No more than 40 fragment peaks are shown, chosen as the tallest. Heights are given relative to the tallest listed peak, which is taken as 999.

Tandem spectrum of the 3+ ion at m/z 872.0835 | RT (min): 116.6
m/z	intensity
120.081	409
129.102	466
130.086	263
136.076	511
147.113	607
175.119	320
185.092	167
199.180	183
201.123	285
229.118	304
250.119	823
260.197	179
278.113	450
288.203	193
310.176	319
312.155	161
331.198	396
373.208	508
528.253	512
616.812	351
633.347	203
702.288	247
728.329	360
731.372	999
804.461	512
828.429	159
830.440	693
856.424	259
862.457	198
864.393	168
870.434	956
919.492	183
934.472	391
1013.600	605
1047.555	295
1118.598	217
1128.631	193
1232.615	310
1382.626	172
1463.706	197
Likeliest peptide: [+43.0058]-AGEARPGPTAESASGPSEDPSVNFLK, long shot
Observed mass: 2613.229 Da
Fragment ions: y1 = 147.11, y2 = 260.20, y7 = 804.46, y8 = 919.49, y11 = 1232.62, y11^2 = 616.81, b5 = 528.25, b15 = 1382.63, y1-H2O = 129.10, y1-NH3 = 130.09, imm F = 120.08

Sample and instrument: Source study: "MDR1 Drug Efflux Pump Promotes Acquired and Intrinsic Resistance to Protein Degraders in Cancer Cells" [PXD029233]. Biological source: Homo sapiens. Sample details: strain: SUM159; material: cancer cells; resistance: MZ1-resistant; extract: total proteome. Proteins were proteolysed with trypsin. Tandem mass spectra were obtained by HCD.